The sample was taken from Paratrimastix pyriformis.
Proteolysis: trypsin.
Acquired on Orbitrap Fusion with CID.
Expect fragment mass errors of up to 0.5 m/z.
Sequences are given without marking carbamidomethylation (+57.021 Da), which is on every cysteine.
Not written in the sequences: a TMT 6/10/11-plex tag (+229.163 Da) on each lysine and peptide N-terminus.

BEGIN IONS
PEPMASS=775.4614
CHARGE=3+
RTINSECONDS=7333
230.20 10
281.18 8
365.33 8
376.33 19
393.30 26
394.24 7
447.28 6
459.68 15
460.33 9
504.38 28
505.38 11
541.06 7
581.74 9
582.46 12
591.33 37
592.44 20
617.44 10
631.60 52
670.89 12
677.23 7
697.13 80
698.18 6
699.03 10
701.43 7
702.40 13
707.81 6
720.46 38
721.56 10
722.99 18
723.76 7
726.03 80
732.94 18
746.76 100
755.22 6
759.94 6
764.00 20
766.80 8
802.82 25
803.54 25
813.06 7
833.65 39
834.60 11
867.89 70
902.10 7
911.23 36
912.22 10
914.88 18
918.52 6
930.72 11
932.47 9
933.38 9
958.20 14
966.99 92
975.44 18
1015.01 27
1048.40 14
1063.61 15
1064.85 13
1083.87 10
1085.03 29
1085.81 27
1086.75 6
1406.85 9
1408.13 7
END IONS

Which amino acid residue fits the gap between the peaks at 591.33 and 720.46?
Here the gap is 129.13, a match for glutamate (E) with its residue mass of 129.04.

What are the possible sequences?
* YPAKPFVMVLESGAK (99%)

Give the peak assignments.
376.33	y1
447.28	y2
504.38	y3
591.33	y4
720.46	y5
833.65	y6
932.47	y7
1063.61	y8
1406.85	y11
966.99	y14(2+)
393.30	b1
281.18	b3(2+)
631.60	b7(2+)
697.13	b8(2+)
746.76	b9(2+)
867.89	b11(2+)
911.23	b12(2+)
975.44	b14(2+)
702.40	y5-H2O
902.10	b12-H2O(2+)
930.72	b13-H2O(2+)
365.33	a1
581.74	y9(2+) or b6(2+)
394.24	b1 13C
505.38	y3 13C
721.56	y5 13C
834.60	y6 13C